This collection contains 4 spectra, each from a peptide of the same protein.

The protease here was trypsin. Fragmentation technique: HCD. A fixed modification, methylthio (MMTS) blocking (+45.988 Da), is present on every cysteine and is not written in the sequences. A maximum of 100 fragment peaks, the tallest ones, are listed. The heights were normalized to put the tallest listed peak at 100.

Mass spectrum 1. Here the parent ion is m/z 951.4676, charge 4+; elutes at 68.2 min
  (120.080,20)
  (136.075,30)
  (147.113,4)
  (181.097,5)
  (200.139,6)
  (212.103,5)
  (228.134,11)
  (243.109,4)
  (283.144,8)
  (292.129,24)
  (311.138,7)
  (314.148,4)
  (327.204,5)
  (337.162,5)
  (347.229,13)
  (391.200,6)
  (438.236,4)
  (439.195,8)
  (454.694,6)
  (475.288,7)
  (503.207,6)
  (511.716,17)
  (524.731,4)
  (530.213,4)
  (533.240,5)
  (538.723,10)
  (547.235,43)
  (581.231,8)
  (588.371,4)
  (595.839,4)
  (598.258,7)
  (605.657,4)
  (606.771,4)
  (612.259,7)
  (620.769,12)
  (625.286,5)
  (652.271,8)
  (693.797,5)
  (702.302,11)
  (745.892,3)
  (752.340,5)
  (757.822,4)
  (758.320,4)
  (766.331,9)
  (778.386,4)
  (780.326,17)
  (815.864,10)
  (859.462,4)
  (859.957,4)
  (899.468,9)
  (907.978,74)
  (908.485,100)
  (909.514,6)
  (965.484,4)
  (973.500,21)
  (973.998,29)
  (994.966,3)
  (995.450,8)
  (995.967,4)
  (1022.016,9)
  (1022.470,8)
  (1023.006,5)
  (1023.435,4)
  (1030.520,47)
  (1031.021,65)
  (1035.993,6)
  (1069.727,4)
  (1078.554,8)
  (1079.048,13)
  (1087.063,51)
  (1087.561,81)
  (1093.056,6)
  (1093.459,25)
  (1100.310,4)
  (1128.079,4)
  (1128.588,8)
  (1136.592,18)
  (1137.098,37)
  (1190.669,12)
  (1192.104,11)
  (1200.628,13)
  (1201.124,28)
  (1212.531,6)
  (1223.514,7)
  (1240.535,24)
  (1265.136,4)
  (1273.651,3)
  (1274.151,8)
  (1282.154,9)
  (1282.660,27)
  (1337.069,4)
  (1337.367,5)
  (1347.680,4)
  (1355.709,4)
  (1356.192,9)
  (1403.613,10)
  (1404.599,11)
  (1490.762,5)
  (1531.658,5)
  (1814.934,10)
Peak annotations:
y1+	147.113
y3+	347.229
y4+	475.288
y5+	588.371
y10+	1190.669
y10++	595.839
y13+	1490.762
y13++	745.892
y15++	859.462
y16+	1814.934
y16++	907.978
y16+++	605.657
y17++	973.500
y18++	1030.520
y19++	1087.063
y20++	1136.592
y21++	1200.628
y22++	1282.154
y23++	1355.709
b3+	337.162
b5+	581.231
b6+	652.271
b7+	780.326
b8++	454.694
b9++	511.716
b10+	1093.459
b10++	547.235
b11+	1240.535
b11++	620.769
b12+	1403.613
b12++	702.302
b13+	1531.658
b13++	766.331
b14++	815.864
b17++	994.966
y16-NH3++	899.468
y18-NH3++	1022.016
y19-NH3++	1078.554
y20-NH3++	1128.079
y21-NH3++	1192.104
y22-NH3++	1273.651
b9-NH3++	503.207
b10-NH3++	538.723
b11-NH3+	1223.514
b11-NH3++	612.259
b12-NH3++	693.797
b13-NH3++	757.822
a11+	1212.531
int QV-CO	200.139
int PN	212.103
int QV	228.134
int QN	243.109
int FY-CO	283.144
int YQ	292.129
int FY	311.138
int QNA	314.148
int VLN	327.204
int YQV	391.200
int FYQ	439.195
immonium F	120.080
immonium Y	136.075
b13-NH3++ isotope	758.320
y15++ isotope	859.957
y16++ isotope	908.485
y17++ isotope	973.998
y18++ isotope	1031.021
y19-NH3++ isotope	1079.048
y19++ isotope	1087.561
y20-NH3++ isotope	1128.588
y20++ isotope	1137.098
y21++ isotope	1201.124
y22-NH3++ isotope	1274.151
y22++ isotope	1282.660
Ranking:
1. AQHDEAQQNAFYQVLNMPNLNADQRNGFIQSLK, probability 99%

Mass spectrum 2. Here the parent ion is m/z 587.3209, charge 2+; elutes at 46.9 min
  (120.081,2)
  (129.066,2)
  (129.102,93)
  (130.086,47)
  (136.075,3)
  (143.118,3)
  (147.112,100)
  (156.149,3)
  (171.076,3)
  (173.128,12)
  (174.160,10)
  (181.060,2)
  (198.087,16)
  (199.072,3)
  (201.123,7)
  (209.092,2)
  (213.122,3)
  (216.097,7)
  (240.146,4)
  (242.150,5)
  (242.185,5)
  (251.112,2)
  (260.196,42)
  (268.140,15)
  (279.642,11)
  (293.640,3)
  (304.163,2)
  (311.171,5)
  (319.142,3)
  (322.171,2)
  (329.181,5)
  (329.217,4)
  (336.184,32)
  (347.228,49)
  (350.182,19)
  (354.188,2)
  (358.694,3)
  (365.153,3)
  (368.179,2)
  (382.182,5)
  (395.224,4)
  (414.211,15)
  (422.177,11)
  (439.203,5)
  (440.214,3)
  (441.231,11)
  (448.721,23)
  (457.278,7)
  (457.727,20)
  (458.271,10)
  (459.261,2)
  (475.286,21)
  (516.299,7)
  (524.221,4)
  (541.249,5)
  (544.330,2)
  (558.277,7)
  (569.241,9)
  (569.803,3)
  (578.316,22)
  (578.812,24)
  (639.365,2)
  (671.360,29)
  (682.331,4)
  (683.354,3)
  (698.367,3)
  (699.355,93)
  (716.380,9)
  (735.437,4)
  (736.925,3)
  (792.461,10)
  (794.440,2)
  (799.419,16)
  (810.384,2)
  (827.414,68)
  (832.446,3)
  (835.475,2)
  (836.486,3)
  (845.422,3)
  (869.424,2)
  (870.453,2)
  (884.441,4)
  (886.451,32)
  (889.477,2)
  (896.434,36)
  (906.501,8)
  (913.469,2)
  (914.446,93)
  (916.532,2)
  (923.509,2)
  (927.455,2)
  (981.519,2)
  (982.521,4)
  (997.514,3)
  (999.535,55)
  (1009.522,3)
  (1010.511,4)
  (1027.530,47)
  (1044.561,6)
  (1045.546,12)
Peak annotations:
y1+	147.112
y2+	260.196
y3+	347.228
y4+	475.286
y6+	735.437
y7+	792.461
y8+	906.501
b2+	268.140
b3+	382.182
b4+	439.203
b5++	293.640
b6+	699.355
b6++	350.182
b7+	827.414
b7++	414.211
b8+	914.446
b8++	457.727
b9+	1027.530
y1-H2O+	129.102
y1-NH3+	130.086
y2-H2O+	242.185
y3-H2O+	329.217
y4-H2O+	457.278
y8-NH3+	889.477
b2-NH3+	251.112
b3-NH3+	365.153
b4-NH3+	422.177
b5-NH3+	569.241
b6-NH3+	682.331
b7-NH3+	810.384
b8-H2O+	896.434
b8-H2O++	448.721
b9-H2O+	1009.522
b9-NH3+	1010.511
a2+	240.146
a3+	354.188
a6+	671.360
a7+	799.419
a8+	886.451
a9+	999.535
precursor-H2O++	578.316
precursor-NH3++	578.812
int SL-CO	173.128
int QS-H2O	198.087
int SL	201.123
int QS	216.097
int IQ	242.150
int IQS-H2O	311.171
int NGF	319.142
int IQS	329.181
immonium F	120.081
Ranking:
1. [-17.0265]-QRNGFIQSLK, probability 99%

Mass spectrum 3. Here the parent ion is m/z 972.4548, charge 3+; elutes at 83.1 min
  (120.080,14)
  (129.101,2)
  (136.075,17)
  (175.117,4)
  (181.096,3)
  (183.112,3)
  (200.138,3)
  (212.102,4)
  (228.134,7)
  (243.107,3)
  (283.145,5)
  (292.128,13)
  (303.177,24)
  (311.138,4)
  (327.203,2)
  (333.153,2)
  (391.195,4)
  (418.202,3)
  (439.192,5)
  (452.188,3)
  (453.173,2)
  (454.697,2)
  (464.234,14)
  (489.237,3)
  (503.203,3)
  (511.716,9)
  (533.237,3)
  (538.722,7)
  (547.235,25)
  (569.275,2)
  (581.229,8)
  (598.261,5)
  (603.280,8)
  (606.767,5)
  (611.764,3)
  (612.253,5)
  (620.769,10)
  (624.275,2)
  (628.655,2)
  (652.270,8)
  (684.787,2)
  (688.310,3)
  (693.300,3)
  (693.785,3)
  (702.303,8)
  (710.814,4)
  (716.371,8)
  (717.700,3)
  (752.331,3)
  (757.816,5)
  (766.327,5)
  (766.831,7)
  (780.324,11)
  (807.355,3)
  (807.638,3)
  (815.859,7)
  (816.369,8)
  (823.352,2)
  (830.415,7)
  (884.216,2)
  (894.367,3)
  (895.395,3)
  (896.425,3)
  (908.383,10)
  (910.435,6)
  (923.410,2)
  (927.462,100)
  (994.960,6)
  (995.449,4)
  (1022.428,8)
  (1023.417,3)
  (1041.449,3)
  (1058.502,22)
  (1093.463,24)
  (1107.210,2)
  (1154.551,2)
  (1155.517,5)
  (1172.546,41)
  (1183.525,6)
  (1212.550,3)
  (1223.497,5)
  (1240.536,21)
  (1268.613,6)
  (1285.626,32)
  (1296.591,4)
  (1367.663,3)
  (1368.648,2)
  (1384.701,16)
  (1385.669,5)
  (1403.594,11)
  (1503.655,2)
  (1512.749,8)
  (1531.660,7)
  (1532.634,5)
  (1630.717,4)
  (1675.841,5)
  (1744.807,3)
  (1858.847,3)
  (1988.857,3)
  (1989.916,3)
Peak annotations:
y1+	175.117
y2+	303.177
y3+	418.202
y4+	489.237
y5+	603.280
y6+	716.371
y7+	830.415
y8+	927.462
y8++	464.234
y9+	1058.502
y10+	1172.546
y11+	1285.626
y12+	1384.701
y13+	1512.749
y14+	1675.841
b4+	452.188
b5+	581.229
b6+	652.270
b7+	780.324
b8+	908.383
b8++	454.697
b9+	1022.428
b9++	511.716
b10+	1093.463
b10++	547.235
b11+	1240.536
b11++	620.769
b12+	1403.594
b12++	702.303
b13+	1531.660
b13++	766.327
b14+	1630.717
b14++	815.859
b17+	1988.857
b17++	994.960
y8-NH3+	910.435
y10-H2O+	1154.551
y10-NH3+	1155.517
y11-NH3+	1268.613
y12-NH3+	1367.663
b9-NH3++	503.203
b10-NH3++	538.722
b11-NH3+	1223.497
b11-H2O++	611.764
b11-NH3++	612.253
b12-H2O++	693.300
b12-NH3++	693.785
b13-NH3++	757.816
b14-NH3++	807.355
a6+	624.275
a7+	752.331
a13+	1503.655
int QV-CO	200.138
int PN	212.102
int QV	228.134
int QN	243.107
int FY-CO	283.145
int YQ	292.128
int FY	311.138
int VLN	327.203
int NAF	333.153
int YQV	391.195
int HDEA	453.173
immonium F	120.080
immonium Y	136.075
b13++ isotope	766.831
Ranking:
1. AQHDEAQQNAFYQVLNMPNLNADQR, probability 99%

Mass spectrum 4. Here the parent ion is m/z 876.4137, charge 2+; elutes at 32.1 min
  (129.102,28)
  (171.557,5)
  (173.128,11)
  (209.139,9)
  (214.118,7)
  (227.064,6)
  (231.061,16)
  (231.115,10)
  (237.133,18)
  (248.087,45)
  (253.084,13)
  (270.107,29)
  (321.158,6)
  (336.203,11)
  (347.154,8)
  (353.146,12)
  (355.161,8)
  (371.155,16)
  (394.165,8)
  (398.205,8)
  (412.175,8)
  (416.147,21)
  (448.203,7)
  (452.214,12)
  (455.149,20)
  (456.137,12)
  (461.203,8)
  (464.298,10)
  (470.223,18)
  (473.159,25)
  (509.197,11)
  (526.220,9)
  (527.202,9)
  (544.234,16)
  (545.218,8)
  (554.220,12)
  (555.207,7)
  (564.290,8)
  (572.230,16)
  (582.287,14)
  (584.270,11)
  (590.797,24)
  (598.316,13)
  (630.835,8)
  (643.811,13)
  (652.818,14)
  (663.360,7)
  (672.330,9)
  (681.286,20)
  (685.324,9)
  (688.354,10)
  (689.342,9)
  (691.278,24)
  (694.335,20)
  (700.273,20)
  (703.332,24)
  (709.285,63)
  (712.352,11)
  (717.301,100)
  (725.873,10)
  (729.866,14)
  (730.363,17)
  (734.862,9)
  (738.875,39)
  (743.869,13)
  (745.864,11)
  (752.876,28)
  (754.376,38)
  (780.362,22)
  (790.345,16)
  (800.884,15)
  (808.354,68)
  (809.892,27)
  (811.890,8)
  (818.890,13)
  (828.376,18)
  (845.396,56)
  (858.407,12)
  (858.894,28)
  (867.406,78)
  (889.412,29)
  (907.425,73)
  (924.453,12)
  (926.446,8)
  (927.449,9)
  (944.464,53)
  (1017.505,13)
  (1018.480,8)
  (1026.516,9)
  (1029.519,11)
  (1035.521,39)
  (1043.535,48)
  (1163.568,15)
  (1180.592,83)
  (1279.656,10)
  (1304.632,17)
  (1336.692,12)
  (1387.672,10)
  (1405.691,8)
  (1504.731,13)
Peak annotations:
y2+	248.087
y3+	347.154
y4+	448.203
y7+	717.301
y8+	845.396
y9+	944.464
y10+	1043.535
y11+	1180.592
y11++	590.797
y12+	1279.656
y13+	1336.692
y14++	725.873
y15++	754.376
y16++	811.890
b4+	416.147
b5+	473.159
b6+	572.230
b7+	709.285
b8+	808.354
b9+	907.425
b10+	1035.521
b13+	1304.632
b13++	652.818
b14++	703.332
b15+	1504.731
b15++	752.876
b16++	809.892
y2-NH3+	231.061
y5-H2O+	545.218
y7-NH3+	700.273
y8-NH3+	828.376
y9-H2O+	926.446
y9-NH3+	927.449
y10-NH3+	1026.516
y11-NH3+	1163.568
y11-NH3++	582.287
y15-NH3++	745.864
b2-H2O+	227.064
b5-H2O+	455.149
b5-NH3+	456.137
b6-H2O+	554.220
b6-NH3+	555.207
b7-H2O+	691.278
b8-H2O+	790.345
b9-H2O+	889.412
b10-H2O+	1017.505
b10-NH3+	1018.480
b13-H2O++	643.811
b14-H2O+	1387.672
b14-H2O++	694.335
b15-H2O++	743.869
b16-H2O++	800.884
a6+	544.234
a8+	780.362
precursor-H2O++	867.406
int VH-CO	209.139
int VN	214.118
int VH	237.133
int PGD	270.107
int VHV	336.203
int PGDT	371.155
int KPGD	398.205
int HVVK	464.298
int PGDTV	470.223
int PGDTVN	584.270
Ranking:
1. EDGNGVHVVKPGDTVND, probability 99%

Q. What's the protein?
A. Immunoglobulin G-binding protein A (spa, P38507, Staphylococcus aureus).

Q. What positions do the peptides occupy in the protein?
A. AQHDEAQQNAFYQVLNMPNLNADQR (37-61), AQHDEAQQNAFYQVLNMPNLNADQRNGFIQSLK (37-69), QRNGFIQSLK (60-69), EDGNGVHVVKPGDTVND (409-425).

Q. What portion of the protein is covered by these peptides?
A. 50 out of 508 residues (10%).